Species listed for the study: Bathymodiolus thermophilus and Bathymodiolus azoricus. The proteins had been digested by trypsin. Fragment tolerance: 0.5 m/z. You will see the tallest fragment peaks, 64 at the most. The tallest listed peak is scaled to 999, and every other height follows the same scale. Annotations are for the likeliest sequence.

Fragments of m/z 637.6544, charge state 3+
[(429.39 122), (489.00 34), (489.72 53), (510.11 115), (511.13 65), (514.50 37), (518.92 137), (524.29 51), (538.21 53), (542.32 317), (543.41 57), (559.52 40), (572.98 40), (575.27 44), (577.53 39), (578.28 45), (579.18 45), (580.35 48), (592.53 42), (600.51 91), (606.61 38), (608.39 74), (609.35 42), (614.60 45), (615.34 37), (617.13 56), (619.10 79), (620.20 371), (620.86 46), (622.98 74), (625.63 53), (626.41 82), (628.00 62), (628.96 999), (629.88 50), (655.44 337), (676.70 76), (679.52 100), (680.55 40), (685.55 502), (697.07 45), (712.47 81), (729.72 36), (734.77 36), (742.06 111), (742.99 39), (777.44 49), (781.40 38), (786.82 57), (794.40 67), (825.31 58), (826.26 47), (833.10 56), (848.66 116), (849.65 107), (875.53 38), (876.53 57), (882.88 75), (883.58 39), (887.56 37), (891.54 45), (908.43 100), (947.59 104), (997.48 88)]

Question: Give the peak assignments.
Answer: {"b8-H2O++ or b4": 429.39, "y9++": 518.92, "b5": 542.32, "b5 M+1": 543.41, "y10++": 600.51, "y5": 608.39, "y11++": 628.96, "b6": 655.44, "y6": 679.52, "y6 M+1": 680.55, "y12++": 685.55, "b7": 712.47, "y13++": 742.06, "y7": 794.40, "b8": 875.53, "y8": 908.43}

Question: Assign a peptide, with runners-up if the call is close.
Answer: ITDVIIGYQNDAQDFAK (secure, 99%)

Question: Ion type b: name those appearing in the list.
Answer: b5, b6, b7 and b8.

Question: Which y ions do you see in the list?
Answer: y5, y6, y7, y8, y9, y10, y11, y12 and y13.

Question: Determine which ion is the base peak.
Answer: m/z 628.96 is due to y11++, that is, the last 11 residues (GYQNDAQDFAK), charge 2+.